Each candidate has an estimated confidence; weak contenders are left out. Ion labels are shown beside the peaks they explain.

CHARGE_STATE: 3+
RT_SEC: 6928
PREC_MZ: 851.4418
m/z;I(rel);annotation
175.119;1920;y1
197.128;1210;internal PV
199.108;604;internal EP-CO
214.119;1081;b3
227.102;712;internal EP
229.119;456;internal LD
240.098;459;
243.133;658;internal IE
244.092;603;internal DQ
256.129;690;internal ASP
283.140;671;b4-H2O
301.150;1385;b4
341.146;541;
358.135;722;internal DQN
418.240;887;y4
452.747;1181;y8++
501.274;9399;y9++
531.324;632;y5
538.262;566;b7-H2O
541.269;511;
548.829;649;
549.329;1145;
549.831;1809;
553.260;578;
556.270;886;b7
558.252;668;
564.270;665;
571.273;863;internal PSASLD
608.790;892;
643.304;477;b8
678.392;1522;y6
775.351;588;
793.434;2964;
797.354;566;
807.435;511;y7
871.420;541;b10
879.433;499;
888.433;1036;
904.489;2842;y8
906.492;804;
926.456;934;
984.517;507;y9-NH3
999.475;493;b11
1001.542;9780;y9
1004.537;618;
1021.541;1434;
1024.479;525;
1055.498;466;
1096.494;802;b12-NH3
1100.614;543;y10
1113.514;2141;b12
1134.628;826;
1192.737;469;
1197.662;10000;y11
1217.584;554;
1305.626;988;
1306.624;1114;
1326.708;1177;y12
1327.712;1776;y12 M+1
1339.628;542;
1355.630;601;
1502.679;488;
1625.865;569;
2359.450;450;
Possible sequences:
* AAASPSASLDQNIEPVPPEFIGSVR, 99%
Molecular formula: C112H178N30O38
Calculated mass: 2551.2918 Da
Mass error: +4.6 ppm
Intensity explained: 70%
Source protein: UDP-N-acetylglucosamine pyrophosphorylase 1, like 1 (A0A8C4DXC2)
Protein positions: 56-80
Organism: Dicentrarchus labrax
Neutral mass: 2551.304 Da
Order not shown by the fragments: P5-A7, L9-D10, G22-V24

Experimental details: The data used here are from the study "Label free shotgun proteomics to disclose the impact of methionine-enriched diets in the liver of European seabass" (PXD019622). Sampled organism(s): Dicentrarchus labrax. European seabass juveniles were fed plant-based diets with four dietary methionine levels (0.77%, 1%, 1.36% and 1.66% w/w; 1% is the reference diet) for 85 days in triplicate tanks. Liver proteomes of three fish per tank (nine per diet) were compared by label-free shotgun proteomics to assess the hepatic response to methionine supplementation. Sample details: material: liver; time: 85 days of feeding. The peptides result from digestion with trypsin. The experiment used Q Exactive as its mass spectrometer.